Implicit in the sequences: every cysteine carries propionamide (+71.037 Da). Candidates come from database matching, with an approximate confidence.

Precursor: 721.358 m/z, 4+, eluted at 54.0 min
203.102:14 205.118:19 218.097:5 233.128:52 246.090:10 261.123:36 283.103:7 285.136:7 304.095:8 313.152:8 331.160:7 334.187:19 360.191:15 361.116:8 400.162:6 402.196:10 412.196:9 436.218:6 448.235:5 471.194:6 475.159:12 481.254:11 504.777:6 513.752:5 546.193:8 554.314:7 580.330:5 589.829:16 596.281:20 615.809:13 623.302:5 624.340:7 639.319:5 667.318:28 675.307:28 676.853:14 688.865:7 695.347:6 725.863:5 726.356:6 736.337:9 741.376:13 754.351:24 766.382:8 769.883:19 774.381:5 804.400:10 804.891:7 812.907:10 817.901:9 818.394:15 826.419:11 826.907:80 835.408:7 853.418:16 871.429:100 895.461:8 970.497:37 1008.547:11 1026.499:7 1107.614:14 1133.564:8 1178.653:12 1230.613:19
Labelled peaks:
y8 871.43
b15++ 826.91
internal PY-CO 233.13
y9 970.50
internal PY 261.12
y6 675.31
internal PVHFDA 667.32
internal PVHFD 596.28
internal PVH 334.19
y11 1230.61
y2 205.12
b14++ 769.88
y8-H2O 853.42
b11++ 589.83
internal PYV 360.19
b15-NH3++ 818.39
b12++ 676.85
b2 203.10
b10 1107.61
b13++ 741.38
y11++ 615.81
internal CEGN 475.16
b11 1178.65
b9 1008.55
internal PVHF 481.25
internal AC 246.09
b4 402.20
b15-H2O++ 817.90
b8 895.46
b3-H2O 313.15
internal CE 304.10
internal CEG 361.12
y10 1133.56
b3 331.16
b10++ 554.31
internal HF 285.14
internal HFD 400.16
b9++ 504.78
y8++ 436.22
y7 774.38
b8++ 448.24
internal AC-CO 218.10
Best match: TTQAN(+0.98)KHIIVACEGNPYVPVHFDASV
Conf.: 95%
Runners-up: none in contention
Modifications: deamidation on N5 | Formula: C128H196N34O40S | Calculated mass: 2881.4069 Da | Explained intensity: 81% | Bond coverage: 17 of 25 | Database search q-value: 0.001 | Protein: Ribonuclease pancreatic (RNASE1, P61823) | Position in protein: 125-150 | Protein's organism: Bos taurus | Observed mass: 2881.403 Da

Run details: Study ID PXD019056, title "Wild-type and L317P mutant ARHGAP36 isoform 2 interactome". The sample was prepared from Mus musculus. Sample details: strain: NIH-3T3; material: fibroblast cells; treatment: retroviral transduction of ARHGAP36-LAP; time: 24 hours after transduction; medium: DMEM with 10% calf serum; extract: LAP tandem affinity purification (anti-GFP and S-protein beads), on-bead digest. Digestion enzyme: trypsin.